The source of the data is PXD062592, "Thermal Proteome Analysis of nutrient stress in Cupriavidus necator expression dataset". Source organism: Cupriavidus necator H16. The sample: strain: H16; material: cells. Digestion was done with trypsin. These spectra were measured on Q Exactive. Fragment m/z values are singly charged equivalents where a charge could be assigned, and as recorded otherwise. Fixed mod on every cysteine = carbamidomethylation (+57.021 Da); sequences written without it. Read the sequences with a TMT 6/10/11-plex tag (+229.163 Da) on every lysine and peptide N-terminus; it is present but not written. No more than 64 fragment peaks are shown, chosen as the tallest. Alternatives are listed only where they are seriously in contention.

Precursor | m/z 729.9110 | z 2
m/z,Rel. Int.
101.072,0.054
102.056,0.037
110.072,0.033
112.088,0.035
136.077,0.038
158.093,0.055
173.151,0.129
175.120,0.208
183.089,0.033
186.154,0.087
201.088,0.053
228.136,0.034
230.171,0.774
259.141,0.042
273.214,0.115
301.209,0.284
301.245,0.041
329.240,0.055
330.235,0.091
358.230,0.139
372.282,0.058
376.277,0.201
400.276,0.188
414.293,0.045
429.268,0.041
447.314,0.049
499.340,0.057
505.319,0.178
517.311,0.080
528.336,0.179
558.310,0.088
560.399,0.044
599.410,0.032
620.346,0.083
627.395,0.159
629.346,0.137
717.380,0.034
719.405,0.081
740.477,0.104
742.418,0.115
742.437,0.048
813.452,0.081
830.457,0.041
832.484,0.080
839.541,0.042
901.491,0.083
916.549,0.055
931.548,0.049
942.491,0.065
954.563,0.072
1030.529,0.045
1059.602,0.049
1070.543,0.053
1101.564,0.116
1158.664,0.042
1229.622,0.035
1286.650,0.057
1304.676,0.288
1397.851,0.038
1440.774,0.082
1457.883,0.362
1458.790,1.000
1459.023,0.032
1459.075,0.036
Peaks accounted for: 175.120 y1; 517.311 y4; 717.380 y6; 830.457 y7; 358.230 b1; 429.268 b2; 558.310 b3; 629.346 b4; 742.437 b5; 813.452 b6; 942.491 b7; 158.093 y1-NH3; 259.141 y2-NH3; 330.235 a1; 101.072 imm(Q); 102.056 imm(E); 112.088 imm(R-NH3); 230.171 cleaved tag
Best candidate: QAEAIAEQLTR
Reliability: 99%
Modifications: only the fixed ones; Calculated monoisotopic mass: 1457.8041 Da; Precursor mass error: +2.3 ppm; Bonds covered: 8 of 10; Species: Cupriavidus necator; Stretches of unproven order: Q8-T10